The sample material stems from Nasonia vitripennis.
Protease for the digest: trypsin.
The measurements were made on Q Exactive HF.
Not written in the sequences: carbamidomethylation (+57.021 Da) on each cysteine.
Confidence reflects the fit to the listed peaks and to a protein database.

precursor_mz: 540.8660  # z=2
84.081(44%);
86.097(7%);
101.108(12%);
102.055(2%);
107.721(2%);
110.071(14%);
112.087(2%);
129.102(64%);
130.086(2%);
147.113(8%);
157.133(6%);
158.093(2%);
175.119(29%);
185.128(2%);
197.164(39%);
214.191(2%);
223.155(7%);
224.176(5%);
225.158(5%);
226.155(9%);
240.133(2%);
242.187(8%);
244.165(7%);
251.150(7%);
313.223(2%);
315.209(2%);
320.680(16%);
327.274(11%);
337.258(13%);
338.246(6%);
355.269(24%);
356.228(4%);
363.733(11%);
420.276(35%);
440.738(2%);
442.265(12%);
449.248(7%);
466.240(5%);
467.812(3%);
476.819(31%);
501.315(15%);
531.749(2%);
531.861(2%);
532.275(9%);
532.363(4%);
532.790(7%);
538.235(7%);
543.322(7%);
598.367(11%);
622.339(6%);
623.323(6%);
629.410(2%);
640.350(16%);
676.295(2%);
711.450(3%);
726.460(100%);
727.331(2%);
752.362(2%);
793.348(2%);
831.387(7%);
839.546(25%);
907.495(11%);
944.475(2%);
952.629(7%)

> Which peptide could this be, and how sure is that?
KILPKPTRK
Match confidence: 0.99

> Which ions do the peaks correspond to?
726.460 → y6
129.102 → y1-H2O
84.081 → imm K-NH3
420.276 → y7++
476.819 → y8++
839.546 → y7
355.269 → b3
501.315 → y4
337.258 → b3-H2O
101.108 → a1
327.274 → a3
363.733 → y6++
226.155 → int(PK)
147.113 → y1
242.187 → b2
952.629 → y8
86.097 → imm L/I
338.246 → b3-NH3
224.176 → b2-H2O
225.158 → b2-NH3
467.812 → b8++
531.861 → precursor-H2O++
629.410 → y5
130.086 → y1-NH3
315.209 → y5++
214.191 → a2
112.087 → imm R-NH3

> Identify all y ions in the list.
y1, y4, y5, y6, y7 and y8.

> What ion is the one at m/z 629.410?
Ion y5 is the peak at m/z 629.410: the last 5 residues (KPTRK), charge 1+.

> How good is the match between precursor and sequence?
Computed m/z 540.8662, giving -0.4 ppm error.